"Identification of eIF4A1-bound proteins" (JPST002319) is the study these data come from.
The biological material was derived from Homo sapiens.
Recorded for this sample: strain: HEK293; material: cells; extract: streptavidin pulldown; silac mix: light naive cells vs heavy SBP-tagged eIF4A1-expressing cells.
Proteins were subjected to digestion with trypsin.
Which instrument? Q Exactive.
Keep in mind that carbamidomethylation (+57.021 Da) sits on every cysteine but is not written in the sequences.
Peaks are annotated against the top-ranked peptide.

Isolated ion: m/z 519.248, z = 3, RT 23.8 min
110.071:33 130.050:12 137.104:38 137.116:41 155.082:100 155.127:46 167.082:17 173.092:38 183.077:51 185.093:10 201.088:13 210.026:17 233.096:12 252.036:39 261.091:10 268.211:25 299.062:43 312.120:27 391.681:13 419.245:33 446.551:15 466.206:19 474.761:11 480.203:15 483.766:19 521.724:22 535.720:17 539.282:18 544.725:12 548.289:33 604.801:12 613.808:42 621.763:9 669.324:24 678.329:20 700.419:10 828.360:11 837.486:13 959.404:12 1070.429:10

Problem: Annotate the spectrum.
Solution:
110.071: immonium H
137.116: y1-H2O+
155.127: y1+
173.092: a2+
183.077: b2-H2O+
201.088: b2+
233.096: int EM-CO
261.091: int EM
268.211: y2+
312.120: b3-H2O+
419.245: y6++
474.761: y7-H2O++
483.766: y7++
539.282: y8-H2O++
548.289: y8++
604.801: y9-H2O++
613.808: y9++
669.324: y10-H2O++
678.329: y10++
700.419: y5+
837.486: y6+

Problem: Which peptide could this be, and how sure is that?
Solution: EAEMEEHR(+10)EHIK(+8)
Conf.: very strong

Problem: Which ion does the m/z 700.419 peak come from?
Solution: Peak at m/z 700.419, assigned y5+: the last 5 residues (REHIK), charge 1+.

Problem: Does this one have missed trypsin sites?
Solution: Missed sites: 0.